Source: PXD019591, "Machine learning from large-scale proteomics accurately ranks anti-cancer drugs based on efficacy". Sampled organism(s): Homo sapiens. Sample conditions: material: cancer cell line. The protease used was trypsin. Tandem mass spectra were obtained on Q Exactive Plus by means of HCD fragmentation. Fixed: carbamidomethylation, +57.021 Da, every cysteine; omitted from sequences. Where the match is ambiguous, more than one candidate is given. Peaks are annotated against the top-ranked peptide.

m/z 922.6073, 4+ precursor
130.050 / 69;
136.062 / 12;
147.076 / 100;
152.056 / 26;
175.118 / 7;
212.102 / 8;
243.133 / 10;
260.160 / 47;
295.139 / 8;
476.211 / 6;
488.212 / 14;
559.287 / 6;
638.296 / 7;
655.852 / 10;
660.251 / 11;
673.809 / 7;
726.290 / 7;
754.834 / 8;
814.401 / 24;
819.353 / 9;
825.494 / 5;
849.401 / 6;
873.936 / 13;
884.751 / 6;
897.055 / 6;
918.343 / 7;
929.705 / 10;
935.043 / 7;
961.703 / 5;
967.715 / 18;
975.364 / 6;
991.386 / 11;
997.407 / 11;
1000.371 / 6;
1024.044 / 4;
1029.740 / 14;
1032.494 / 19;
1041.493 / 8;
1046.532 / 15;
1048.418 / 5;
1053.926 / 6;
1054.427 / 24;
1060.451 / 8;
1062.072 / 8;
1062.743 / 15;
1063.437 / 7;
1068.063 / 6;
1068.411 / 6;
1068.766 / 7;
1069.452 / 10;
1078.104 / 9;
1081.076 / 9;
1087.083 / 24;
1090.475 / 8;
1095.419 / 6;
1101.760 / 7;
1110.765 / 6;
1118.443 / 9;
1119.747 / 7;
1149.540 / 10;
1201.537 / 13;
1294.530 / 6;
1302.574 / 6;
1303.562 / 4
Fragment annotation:
m/z 147.076: y1
m/z 260.160: y2
m/z 1048.418: y27^3
m/z 488.212: b4
m/z 660.251: b6
m/z 918.343: b8
m/z 975.364: b9
m/z 1201.537: b11
m/z 1302.574: b12
m/z 1053.926: b18^2
m/z 1118.443: b19^2
m/z 1294.530: b22^2
m/z 1000.371: b25^3
m/z 1024.044: b26^3
m/z 1119.747: b29^3
m/z 130.050: y1-17
m/z 243.133: y2-17
m/z 754.834: b14-98^2
m/z 819.353: b15-98^2
m/z 1069.452: b19-98^2
Sequence: TRDDGDEEGLLTHS(+79.97)EEELEHSQDT(+79.97)DADDGALQ
Assignment confidence: 0.60
Alternatives: TRDDGDEEGLLTHS(+79.97)EEELEHS(+79.97)QDTDADDGALQ - 0.30; TRDDGDEEGLLT(+79.97)HSEEELEHSQDT(+79.97)DADDGALQ - 0.05
Positional isomers that this scan does not fully resolve.
Taxon: Homo sapiens